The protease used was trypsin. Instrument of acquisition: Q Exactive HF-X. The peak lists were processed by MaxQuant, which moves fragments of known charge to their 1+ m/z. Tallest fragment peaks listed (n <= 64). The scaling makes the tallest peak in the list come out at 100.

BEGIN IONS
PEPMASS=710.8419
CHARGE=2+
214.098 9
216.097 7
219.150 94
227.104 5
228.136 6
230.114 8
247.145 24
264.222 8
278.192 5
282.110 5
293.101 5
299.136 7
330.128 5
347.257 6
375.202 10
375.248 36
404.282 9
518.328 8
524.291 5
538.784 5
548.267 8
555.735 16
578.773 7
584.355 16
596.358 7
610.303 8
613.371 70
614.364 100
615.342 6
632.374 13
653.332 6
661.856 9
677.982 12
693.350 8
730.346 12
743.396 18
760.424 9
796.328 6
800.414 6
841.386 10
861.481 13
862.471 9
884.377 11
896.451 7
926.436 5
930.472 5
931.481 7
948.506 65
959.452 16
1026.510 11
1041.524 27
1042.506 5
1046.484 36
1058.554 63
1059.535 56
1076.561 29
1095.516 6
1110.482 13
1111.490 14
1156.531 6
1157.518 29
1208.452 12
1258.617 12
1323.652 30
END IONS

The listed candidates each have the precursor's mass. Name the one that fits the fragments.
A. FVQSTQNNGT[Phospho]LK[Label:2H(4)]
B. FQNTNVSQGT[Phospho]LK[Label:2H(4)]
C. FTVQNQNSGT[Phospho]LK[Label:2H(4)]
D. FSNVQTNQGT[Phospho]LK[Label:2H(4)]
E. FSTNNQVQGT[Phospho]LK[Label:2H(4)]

Answer: A
Match counts for b and y ions: 6 for A, 2 for B, 1 for C, 1 for D and 1 for E.

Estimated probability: 99%
Ions assigned:
  219.150 a2+
  948.506 y9-H3PO4+
  1046.484 y9+
  1076.561 y10-H3PO4+
  1157.518 y10-NH3+
  247.145 b2+
  959.452 y8+
  861.481 y8-H3PO4+
  632.374 y6-H3PO4+
  730.346 y6+
  375.202 b3+
  661.856 precursor-H3PO4++
  404.282 y4-H3PO4+
  760.424 y7-H3PO4+
  862.471 y8-H3PO4+ isotope
  264.222 y2+
  518.328 y5-H3PO4+
  578.773 y10-H2O++
  347.257 y3-H3PO4+
  1156.531 y10-H2O+
  538.784 y10-H3PO4++